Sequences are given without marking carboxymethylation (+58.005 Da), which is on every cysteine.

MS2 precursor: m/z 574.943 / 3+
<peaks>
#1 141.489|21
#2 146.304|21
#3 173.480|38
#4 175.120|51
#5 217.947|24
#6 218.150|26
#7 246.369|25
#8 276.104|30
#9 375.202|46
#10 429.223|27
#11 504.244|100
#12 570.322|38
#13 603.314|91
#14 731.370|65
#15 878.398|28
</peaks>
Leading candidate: KIQEAM[Oxidation]QM[Oxidation]QVEAER (confident)
Mods: oxidation on M6 and oxidation on M8 | Monoisotopic mass: 1721.8077 Da | Intensity explained: 71% | Backbone bonds with an ion: 7 of 13 | Protein: Uncharacterized protein C16G5.07c,Stomatin-like protein 2, mitochondrial (MEDL_5440, A0A8S3Q175) | Residues: 155-168 | Observed mass: 1721.807 Da
Fragment matches: y1 (175.120), y3 (375.202), y4 (504.244), y5 (603.314), y6 (731.370), y7 (878.398), b5 (570.322), internal-M[Oxidation]Q (276.104)

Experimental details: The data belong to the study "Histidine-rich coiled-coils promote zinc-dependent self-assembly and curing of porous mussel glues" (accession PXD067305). Species sampled: Mytilus edulis. Protein cleavage by trypsin. Instrument = Orbitrap Fusion.